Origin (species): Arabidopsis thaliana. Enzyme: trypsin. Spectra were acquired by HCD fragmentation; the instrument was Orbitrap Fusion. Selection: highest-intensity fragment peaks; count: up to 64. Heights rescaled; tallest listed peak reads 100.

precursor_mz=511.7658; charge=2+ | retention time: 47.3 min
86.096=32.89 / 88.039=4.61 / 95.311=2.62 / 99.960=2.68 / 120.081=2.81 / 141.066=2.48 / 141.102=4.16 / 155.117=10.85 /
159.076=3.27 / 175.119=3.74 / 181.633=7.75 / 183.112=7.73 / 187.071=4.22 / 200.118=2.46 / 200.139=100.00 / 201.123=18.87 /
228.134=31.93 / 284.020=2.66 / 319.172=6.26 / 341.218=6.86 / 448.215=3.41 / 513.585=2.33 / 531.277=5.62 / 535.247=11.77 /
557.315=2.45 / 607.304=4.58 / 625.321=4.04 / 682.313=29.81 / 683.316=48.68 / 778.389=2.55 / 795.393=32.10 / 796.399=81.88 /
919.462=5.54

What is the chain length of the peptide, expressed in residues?
Number of residues: 9.

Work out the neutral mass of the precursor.
Using (m/z − 1.00728) × 2, the mass is 1021.517 Da.

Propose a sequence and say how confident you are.
NIIFSEGSR (almost certain, 99%)

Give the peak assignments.
m/z 175.119: y1
m/z 319.172: y3
m/z 448.215: y4
m/z 535.247: y5
m/z 682.313: y6
m/z 795.393: y7
m/z 228.134: b2
m/z 341.218: b3
m/z 200.139: a2
m/z 159.076: int(EG-CO)
m/z 187.071: int(EG)
m/z 86.096: imm(L/I)
m/z 120.081: imm(F)

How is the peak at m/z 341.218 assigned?
The peak at m/z 341.218 is b3: the first 3 residues (NII), charge 1+.

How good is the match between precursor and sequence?
The m/z should be 511.7669 in theory, so the error is -2.2 ppm.